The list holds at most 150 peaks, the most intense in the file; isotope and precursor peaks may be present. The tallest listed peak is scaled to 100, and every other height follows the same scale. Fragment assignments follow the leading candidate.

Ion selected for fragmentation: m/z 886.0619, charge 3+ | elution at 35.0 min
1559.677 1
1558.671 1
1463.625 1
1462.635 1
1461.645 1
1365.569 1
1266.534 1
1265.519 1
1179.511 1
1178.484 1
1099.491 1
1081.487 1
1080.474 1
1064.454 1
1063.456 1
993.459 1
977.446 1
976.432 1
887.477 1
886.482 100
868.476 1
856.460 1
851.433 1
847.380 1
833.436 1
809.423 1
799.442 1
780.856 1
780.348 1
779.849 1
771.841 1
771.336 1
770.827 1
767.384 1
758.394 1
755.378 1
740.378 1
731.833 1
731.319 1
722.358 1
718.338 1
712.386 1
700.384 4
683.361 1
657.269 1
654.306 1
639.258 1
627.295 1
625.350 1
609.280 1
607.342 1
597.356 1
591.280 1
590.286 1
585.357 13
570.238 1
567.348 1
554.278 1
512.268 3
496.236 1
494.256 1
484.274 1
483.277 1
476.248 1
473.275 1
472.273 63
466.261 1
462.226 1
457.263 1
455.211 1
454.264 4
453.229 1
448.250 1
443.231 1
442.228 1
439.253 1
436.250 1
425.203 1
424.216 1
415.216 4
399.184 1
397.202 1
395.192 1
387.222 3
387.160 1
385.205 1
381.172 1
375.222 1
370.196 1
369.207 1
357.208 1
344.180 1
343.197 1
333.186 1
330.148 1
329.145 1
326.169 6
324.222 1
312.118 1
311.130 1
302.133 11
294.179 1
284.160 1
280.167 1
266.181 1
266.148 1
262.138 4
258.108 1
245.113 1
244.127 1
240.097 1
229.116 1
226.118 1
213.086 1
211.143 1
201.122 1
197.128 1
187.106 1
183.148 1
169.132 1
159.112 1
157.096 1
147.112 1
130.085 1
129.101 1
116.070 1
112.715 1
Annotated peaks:
y14++ 779.849
y14++ iso1 780.348
y11+ 1265.519
y13+ 1461.645
b3+ 329.145
y9+ 1063.456
b4+ 442.228
y7+ 847.380
y10+ 1178.484
y3+ 333.186
b4-H2O+ 424.216
y6+ 718.338
b2+ 258.108
b10-H2O+ 1080.474
y14++ iso2 780.856
y13++ 731.319
y9+ iso1 1064.454
b6+ 654.306
y4+ 462.226
b7+ 767.384
y14+ 1558.671
y14+ iso1 1559.677
y5+ 590.286
y8+ 976.432
b10-H2O+ iso1 1081.487
b3+ iso1 330.148
y20-NH3++ 1099.491
b4+ iso1 443.231
b9-H2O+ 993.459
b3-NH3+ 312.118
b2-H2O+ 240.097
b4-NH3+ 425.203
b3-H2O+ 311.130
Ranking:
* QEAIPDLEDSPPVSDSEEQQESAR (0.60)
* none of these (0.40)
Precursor neutral mass: 2655.164 Da

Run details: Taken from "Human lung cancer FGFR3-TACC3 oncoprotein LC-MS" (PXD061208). The sample under study is from Homo sapiens. The study looks for interaction partners that may mediate oncogenesis driven by the FGFR3-TACC3 fusion in lung cancer. FLAG immunoprecipitates from A549 cells expressing FGFR3 or one of two FGFR3-TACC3 fusion variants (FTS, FTL) were analysed by label-free quantitative proteomics. Conditions of this sample: strain: A549; material: cell lysate immunoprecipitate; extract: anti-FLAG immunoprecipitation. For digestion, trypsin was used. Measured on Orbitrap Exploris 480 (HCD).